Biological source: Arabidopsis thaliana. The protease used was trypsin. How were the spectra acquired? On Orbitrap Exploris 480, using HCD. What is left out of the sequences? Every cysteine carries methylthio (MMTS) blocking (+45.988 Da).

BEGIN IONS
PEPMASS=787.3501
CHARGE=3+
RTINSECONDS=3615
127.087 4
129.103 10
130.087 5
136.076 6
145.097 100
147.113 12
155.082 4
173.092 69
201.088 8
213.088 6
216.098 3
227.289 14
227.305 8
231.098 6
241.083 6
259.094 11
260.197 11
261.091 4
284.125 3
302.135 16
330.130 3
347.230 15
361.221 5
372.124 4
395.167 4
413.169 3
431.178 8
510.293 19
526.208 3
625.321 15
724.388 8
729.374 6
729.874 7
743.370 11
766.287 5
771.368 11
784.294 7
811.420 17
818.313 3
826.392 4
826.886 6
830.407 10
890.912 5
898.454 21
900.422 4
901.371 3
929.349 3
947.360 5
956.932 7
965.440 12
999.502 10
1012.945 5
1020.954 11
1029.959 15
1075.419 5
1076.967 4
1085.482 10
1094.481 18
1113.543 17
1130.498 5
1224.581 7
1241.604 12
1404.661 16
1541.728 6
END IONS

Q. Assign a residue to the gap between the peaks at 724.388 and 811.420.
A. The spacing comes out at 87.032. That corresponds to serine (S), residue mass 87.032.

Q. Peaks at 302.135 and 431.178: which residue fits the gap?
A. The gap equals 129.043 and corresponds to glutamate (E), which has a residue mass of 129.043.

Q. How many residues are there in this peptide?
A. Residue count: 20.

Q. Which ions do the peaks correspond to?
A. {"y1": 147.113, "y2": 260.197, "y3": 347.230, "y4": 510.293, "y5": 625.321, "y6": 724.388, "y7": 811.420, "y8": 898.454, "y9": 999.502, "y10": 1113.543, "y11": 1241.604, "y12": 1404.661, "y13": 1541.728, "y13++": 771.368, "y16++": 965.440, "y17++": 1029.959, "y18++": 1094.481, "b2": 173.092, "b3": 302.135, "b4": 431.178, "y1-H2O": 129.103, "y1-NH3": 130.087, "y11-NH3": 1224.581, "y14-H2O++": 826.392, "y14-NH3++": 826.886, "y15-H2O++": 890.912, "y16-NH3++": 956.932, "y17-H2O++": 1020.954, "y18-H2O++": 1085.482, "b2-H2O": 155.082, "b3-H2O": 284.125, "b4-H2O": 413.169, "a2": 145.097, "internal-AE": 201.088, "internal-NT": 216.098, "internal-EE-CO": 231.098, "internal-EE-H2O": 241.083, "internal-EE": 259.094, "internal-EM": 261.091, "internal-AEE": 330.130, "internal-EQH": 395.167, "internal-MEQH": 526.208, "imm. Y": 136.076}

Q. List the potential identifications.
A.
1. TAEEMEQHYQNTSSVDYSLK | 99%

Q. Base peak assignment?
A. Assignment for m/z 145.097: a2, i.e. the first 2 residues (TA), charge 1+, minus CO.

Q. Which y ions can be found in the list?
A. y1, y2, y3, y4, y5, y6, y7, y8, y9, y10, y11, y12, y13, y16, y17 and y18.

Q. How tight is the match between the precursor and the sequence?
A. With a calculated m/z of 787.3497, the error comes to +0.4 ppm.

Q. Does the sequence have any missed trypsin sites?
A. The peptide contains none.